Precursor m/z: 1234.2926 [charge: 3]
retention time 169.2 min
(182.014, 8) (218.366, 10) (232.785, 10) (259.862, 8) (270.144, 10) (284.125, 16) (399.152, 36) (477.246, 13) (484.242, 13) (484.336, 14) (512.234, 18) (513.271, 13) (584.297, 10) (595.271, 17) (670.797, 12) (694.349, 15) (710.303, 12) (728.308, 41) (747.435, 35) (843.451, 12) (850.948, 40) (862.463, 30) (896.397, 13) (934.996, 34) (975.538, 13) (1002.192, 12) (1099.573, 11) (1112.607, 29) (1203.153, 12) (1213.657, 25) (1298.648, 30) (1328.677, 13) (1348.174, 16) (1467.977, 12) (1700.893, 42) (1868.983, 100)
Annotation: 270.144 int(PAT), 284.125 int(PAD), 399.152 int(PADD), 512.234 int(PADDL), 513.271 b6-H2O, 747.435 y7, 843.451 b9, 850.948 y16^2, 862.463 y8, 934.996 y18^2, 975.538 y9, 1099.573 y21^2, 1112.607 y10, 1213.657 y11, 1298.648 y25^2, 1348.174 y26^2, 1700.893 y16, 1868.983 y18
Potential peptides:
1) GSVTSVQAIYVPADDLTDPAPATAFTHLDATTVLSR - 0.90
Precursor error: -1.9 ppm
Intensity explained: 67%
Cleavages seen: 11 of 35
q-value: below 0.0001
Protein match: ATP synthase subunit beta 2 (atpD2, Q8KAC9)
Observed mass: 3699.856 Da
Order not shown by the fragments: G1-I9, P12-D15, L16-D18, P19-A20, P21-F25, A30-R36

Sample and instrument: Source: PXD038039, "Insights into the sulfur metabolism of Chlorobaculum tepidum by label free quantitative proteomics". The sample was taken from Chlorobaculum tepidum TLS. Label-free proteomics of the green sulfur bacterium Chlorobaculum tepidum at different metabolic states: sulfur production (10 h), start (20 h) and end (40 h) of sulfur consumption after incubation. Whole cell lysates and purified extracellular sulfur globules were analysed. The sample: material: whole cell lysate; time: 20 hours post incubation. Digestion protease: trypsin. The experiment used HCD for fragmentation.